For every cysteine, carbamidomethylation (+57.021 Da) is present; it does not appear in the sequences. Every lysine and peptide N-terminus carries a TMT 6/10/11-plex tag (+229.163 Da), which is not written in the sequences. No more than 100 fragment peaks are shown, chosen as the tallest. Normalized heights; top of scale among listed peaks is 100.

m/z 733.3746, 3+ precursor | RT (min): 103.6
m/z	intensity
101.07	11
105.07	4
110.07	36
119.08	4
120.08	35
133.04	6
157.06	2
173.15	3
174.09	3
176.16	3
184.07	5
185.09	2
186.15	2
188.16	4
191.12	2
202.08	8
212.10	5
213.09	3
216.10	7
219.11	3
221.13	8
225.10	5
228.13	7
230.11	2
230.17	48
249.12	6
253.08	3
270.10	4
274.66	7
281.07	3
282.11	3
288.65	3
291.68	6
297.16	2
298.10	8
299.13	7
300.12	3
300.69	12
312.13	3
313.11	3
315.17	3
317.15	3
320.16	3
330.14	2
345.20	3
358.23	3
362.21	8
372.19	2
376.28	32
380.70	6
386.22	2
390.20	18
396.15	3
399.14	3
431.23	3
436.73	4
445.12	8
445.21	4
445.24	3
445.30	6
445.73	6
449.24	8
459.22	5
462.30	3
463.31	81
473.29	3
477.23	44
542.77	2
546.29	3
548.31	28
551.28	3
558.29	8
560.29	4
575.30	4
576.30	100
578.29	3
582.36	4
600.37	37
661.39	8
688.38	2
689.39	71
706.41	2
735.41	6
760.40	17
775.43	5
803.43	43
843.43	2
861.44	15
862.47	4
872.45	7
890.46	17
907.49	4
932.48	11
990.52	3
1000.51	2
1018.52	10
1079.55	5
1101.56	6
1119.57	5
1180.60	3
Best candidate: CSVINSQTFATCHSK
Confidence: almost certain
Could also be: none found
Modified residues: only the fixed ones
Molecular formula: C87[13C]8H154N24[15N]2O29S2
Intensity explained: 87%
Neutral mass: 2197.102 Da
Residues whose order the peaks leave open: none
Fragment ions:
| m/z | ion |
|---|---|
| 576.30 | b3 |
| 463.31 | y2 |
| 689.39 | b4 |
| 230.17 | cleaved tag |
| 477.23 | b2 |
| 803.43 | b5 |
| 600.37 | y3 |
| 110.07 | Imm-H |
| 120.08 | Imm-F |
| 376.28 | y1 |
| 548.31 | a3 |
| 390.20 | b1 |
| 760.40 | y4 |
| 890.46 | b6 |
| 861.44 | y5 |
| 300.69 | y3^2 |
| 101.07 | Imm-Q |
| 932.48 | y6 |
| 1018.52 | b7 |
| 558.29 | b3-H2O |
| 449.24 | a2 |
| 298.10 | int. CH |
| 202.08 | int. NS |
| 661.39 | a4 |
| 221.13 | int. TF-CO |
| 362.21 | a1 |
| 872.45 | b6-H2O |
| 216.10 | int. SQ |
| 299.13 | int. SQT-H2O |
| 228.13 | int. IN |
| 133.04 | Imm-C(cam) |
| 445.30 | y2-H2O |
| 1101.56 | b8-H2O |
| 291.68 | y3-H2O^2 |
| 380.70 | y4^2 |
| 249.12 | int. TF |
| 1079.55 | y7 |
| 212.10 | int. QT-H2O |
| 1119.57 | b8 |
| 184.07 | int. NS-H2O |
| 225.10 | int. HS |
| 775.43 | a5 |
| 459.22 | b2-H2O |
| 582.36 | y3-H2O |
| 270.10 | int. CH-CO |
| 990.52 | a7 |
| 315.17 | int. INS |
| 320.16 | int. TFA |
| 219.11 | int. FA |
| 317.15 | int. SQT |
| 174.09 | int. NS-CO |
| 399.14 | int. TCH |
| 1180.60 | y8 |
| 312.13 | int. NSQ-H2O |
| 431.23 | y5^2 |
| 330.14 | int. NSQ |
| 372.19 | y4-NH3^2 |
| 230.11 | int. QT |
| 191.12 | int. FA-CO |
| 297.16 | int. INS-H2O |
| 843.43 | y5-H2O |
| 1000.51 | b7-H2O |

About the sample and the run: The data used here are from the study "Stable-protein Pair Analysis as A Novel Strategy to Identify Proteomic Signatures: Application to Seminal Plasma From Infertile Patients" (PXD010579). Species of origin: Homo sapiens. Recorded for this sample: material: seminal plasma. Protease used: trypsin. MS instrument: LTQ Orbitrap Velos | fragmentation: HCD.